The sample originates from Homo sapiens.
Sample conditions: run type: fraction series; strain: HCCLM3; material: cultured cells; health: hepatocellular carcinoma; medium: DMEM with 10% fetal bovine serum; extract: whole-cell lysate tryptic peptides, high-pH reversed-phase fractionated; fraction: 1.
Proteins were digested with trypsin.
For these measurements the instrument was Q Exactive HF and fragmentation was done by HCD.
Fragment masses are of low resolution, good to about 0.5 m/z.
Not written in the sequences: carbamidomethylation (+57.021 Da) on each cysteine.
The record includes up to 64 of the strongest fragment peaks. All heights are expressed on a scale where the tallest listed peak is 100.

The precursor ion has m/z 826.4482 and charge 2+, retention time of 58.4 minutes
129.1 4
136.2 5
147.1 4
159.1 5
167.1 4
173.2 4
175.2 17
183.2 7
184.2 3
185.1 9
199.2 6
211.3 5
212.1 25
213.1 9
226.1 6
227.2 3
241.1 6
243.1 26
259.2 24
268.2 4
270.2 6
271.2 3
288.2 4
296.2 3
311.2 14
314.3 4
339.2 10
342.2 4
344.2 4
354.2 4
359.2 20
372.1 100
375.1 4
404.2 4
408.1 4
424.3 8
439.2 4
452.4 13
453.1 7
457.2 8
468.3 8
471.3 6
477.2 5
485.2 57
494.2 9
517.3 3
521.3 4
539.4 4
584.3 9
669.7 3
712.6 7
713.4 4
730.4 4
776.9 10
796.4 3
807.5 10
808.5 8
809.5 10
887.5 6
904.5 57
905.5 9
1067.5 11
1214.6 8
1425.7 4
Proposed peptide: IIPNFYPPLEGHVR - 99%
Mods: none | Formula: C79H118N20O19 | Precursor mass error: -3.9 ppm | Intensity explained: 24% | From protein: Integrator complex subunit 3 (INTS3, Q68E01) | Precursor neutral mass: 1650.882 Da
Assignments: 136.2 imm. Y, 175.2 y1, 199.2 a2, 227.2 b2, 296.2 a3, 404.2 y7(2+), 468.3 y4, 713.4 y12(2+), 730.4 b6-H2O, 807.5 y7, 887.5 y8-NH3, 904.5 y8, 905.5 y8 isotope, 1067.5 y9, 1214.6 y10, 1425.7 y12